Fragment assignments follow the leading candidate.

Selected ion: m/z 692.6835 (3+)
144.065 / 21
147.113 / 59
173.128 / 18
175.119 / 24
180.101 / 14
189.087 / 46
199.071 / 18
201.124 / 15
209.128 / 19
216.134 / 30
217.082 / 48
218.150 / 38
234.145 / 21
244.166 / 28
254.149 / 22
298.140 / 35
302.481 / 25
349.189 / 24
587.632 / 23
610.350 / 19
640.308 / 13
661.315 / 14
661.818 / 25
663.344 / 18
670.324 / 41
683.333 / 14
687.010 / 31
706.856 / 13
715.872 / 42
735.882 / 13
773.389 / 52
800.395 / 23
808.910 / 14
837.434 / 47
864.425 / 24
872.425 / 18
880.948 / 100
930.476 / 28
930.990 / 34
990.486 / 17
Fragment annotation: y1 147.113, a2 189.087, b2-H2O 199.071, y2-NH3 201.124, internal SK 216.134, b2 217.082, y2 218.150, b3-H2O 298.140, y3 349.189, y16+++ 587.632, b13-H2O++ 670.324, precursor-NH3+++ 687.010, y13-H2O++ 706.856, y13++ 715.872, b14++ 735.882, y14++ 773.389, b15++ 800.395, y15++ 837.434, b16++ 864.425, y16-NH3++ 872.425, y16++ 880.948, y17++ 930.476, y9 990.486
First choice: DTVSKDNGIRPSSLEQMAK
Match confidence: very strong
Formula: C85H146N26O32S
Monoisotopic mass: 2075.0317 Da
Matched intensity: 70%
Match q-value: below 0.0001
Protein: Trifunctional enzyme subunit beta, mitochondrial (Hadhb, Q60587)
Position in protein: 274-292
Protein's organism: Rattus norvegicus
Neutral mass: 2075.029 Da

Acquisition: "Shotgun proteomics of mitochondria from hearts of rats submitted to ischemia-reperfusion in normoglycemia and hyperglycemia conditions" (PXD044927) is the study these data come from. The sample comes from Rattus norvegicus. Recorded for this sample: material: cardiac mitochondria; treatment: ex vivo ischemia-reperfusion; medium: hyperglycemic Krebs-Henseleit buffer. For digestion, trypsin was used. Spectra from Q Exactive HF.